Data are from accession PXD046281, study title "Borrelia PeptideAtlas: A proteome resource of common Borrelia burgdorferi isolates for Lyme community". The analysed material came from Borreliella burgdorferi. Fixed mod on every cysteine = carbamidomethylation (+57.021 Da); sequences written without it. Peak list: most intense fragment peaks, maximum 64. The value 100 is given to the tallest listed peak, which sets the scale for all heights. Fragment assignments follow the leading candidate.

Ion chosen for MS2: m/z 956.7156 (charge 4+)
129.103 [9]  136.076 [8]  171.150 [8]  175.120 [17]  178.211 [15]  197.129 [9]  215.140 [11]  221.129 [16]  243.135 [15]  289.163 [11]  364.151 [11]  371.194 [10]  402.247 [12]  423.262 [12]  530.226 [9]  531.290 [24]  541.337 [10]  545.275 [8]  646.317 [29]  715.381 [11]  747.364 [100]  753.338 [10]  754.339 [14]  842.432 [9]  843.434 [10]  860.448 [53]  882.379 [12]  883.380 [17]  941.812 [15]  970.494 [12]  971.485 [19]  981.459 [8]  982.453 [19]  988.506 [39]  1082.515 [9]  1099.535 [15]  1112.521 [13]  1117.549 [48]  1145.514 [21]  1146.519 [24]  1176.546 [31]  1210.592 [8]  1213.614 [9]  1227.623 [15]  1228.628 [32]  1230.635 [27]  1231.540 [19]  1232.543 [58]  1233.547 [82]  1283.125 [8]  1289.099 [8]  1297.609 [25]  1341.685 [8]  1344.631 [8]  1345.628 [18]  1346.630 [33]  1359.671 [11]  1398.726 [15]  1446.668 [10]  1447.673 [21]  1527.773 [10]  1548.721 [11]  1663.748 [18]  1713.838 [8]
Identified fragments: 175.120 [y1+ +R] | 289.163 [y2+ +N] | 402.247 [y3+ +I] | 531.290 [y4+ +E] | 646.317 [y5+ +D] | 747.364 [y6+ +T] | 860.448 [y7+ +L] | 988.506 [y8+ +Q] | 1117.549 [y9+ +E] | 1230.635 [y10+ +I] | 1359.671 [y11+ +E] | 1283.125 [y22++] | 1112.521 [b21++] | 1176.546 [b22++ +Q] | 1297.609 [b24++ +IE] | 970.494 [y8-H2O+] | 971.485 [y8-NH3+] | 1099.535 [y9-H2O+] | 1213.614 [y10-NH3+] | 1289.099 [b24-NH3++] | 1345.628 [b25-NH3++] | 197.129 [int LT-H2O] | 215.140 [int LT] | 243.135 [int EL] | 371.194 [int QIE] | 136.076 [Imm-Y]
Candidate: [Acetyl]-MKELAVQSGN[Deamidated]GTYSDADRGSIQIEIEQLTDEINR (leaning, 65%) or [Acetyl]-MKELAVQ[Deamidated]SGNGTYSDADRGSIQIEIEQLTDEINR (doubtful, 25%)
Positional isomers that this scan does not fully resolve.